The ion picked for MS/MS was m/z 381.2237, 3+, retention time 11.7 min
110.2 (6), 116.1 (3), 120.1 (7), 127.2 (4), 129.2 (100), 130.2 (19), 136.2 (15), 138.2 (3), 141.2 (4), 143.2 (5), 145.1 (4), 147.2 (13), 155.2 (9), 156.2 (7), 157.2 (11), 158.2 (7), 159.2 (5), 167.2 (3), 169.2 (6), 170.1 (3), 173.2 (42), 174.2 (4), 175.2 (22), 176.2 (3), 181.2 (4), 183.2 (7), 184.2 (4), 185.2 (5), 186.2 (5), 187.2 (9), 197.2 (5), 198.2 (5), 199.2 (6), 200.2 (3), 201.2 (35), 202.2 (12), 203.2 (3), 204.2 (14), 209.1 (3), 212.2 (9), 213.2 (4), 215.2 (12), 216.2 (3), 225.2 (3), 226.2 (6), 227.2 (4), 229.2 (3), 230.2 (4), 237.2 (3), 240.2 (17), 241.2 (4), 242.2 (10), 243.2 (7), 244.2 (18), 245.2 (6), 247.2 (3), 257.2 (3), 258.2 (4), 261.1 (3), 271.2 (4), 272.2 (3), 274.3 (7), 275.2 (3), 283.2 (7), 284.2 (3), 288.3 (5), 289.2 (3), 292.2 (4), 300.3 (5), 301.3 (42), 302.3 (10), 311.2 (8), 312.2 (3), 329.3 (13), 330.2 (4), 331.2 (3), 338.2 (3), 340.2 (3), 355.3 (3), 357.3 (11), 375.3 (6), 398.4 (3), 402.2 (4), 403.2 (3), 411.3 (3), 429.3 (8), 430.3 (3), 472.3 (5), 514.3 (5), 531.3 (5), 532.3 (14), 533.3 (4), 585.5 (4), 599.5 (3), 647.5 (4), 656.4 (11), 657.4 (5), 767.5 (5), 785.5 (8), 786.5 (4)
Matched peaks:
m/z 129.2: a2 or y1-H2O
m/z 147.2: y1
m/z 157.2: b2
m/z 187.2: y2-NH3
m/z 204.2: y2
m/z 215.2: y4^2
m/z 244.2: b3
m/z 301.3: y3
m/z 357.3: b4
m/z 429.3: y4
m/z 599.5: y6
m/z 656.4: y7
m/z 657.4: y7+i
m/z 785.5: y8
m/z 786.5: y8+i
Top hit: VGSIEGGLKPGK (secure)
Molecular formula: C50H88N14O16; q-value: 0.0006; Protein match: Galectin (408848, A0A7M7R6Q6); Protein positions: 14-25; Precursor neutral mass: 1140.649 Da; Residues the ladder does not order: V1-G2, G7-L8

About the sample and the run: Taxonomy: Apis mellifera. Experimental condition: material: hemocytes; extract: cell-surface tryptic shaving peptides. The proteins were cleaved with trypsin. The instrument in this experiment was Orbitrap Exploris 240; ions were fragmented by HCD. Fragment masses are of low resolution, good to about 0.5 m/z.